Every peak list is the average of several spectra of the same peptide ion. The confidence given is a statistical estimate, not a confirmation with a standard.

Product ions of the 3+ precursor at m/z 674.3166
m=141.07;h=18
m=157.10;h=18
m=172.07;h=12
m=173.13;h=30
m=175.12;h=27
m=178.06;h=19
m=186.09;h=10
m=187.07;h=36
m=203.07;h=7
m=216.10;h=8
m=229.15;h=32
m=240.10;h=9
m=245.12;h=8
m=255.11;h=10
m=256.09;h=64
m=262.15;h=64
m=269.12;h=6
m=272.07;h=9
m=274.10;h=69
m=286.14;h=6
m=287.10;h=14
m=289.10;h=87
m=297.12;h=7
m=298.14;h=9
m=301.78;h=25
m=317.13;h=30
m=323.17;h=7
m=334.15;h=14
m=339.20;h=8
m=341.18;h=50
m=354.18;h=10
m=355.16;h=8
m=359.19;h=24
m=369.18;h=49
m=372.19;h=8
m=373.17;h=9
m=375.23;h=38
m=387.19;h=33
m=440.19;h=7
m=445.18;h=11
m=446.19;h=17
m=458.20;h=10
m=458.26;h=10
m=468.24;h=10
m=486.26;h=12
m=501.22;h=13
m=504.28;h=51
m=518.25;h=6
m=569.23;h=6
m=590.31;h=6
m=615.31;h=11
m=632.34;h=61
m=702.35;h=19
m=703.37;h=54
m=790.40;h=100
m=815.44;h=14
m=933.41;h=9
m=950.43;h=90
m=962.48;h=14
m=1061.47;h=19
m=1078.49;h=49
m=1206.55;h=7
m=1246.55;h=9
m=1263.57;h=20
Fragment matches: [(157.10, "int(VG)"), (172.07, "int(GN)"), (175.12, "y1"), (186.09, "int(GQ)"), (187.07, "b2"), (203.07, "int(DS)"), (216.10, "int(NT)"), (245.12, "y2-NH3"), (256.09, "b3-H2O"), (262.15, "y2"), (274.10, "b3"), (289.10, "int(QC[+57.0215])"), (359.19, "a4"), (369.18, "b4-H2O"), (372.19, "int(VGNT)"), (375.23, "y3"), (387.19, "b4"), (458.26, "a5"), (468.24, "b5-H2O"), (486.26, "b5"), (504.28, "y4"), (615.31, "y5-NH3"), (632.34, "y5"), (703.37, "y6"), (790.40, "y7"), (933.41, "y8-NH3"), (950.43, "y8"), (1061.47, "y9-NH3"), (1078.49, "y9"), (1206.55, "y10"), (1246.55, "y11-NH3"), (1263.57, "y11")]
Sequences that fit: {"ADSIVGNTGQQC[+57.0215]SAQEISR": "99%"}
Theoretical neutral mass: 2019.9280 Da | Protein: Mating pair stabilization protein TraN (traN, P24082) | Species: Escherichia coli | Residues the ladder does not order: A1-D2, G6-T8

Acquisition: This sample is of Escherichia coli origin. These are HCD spectra.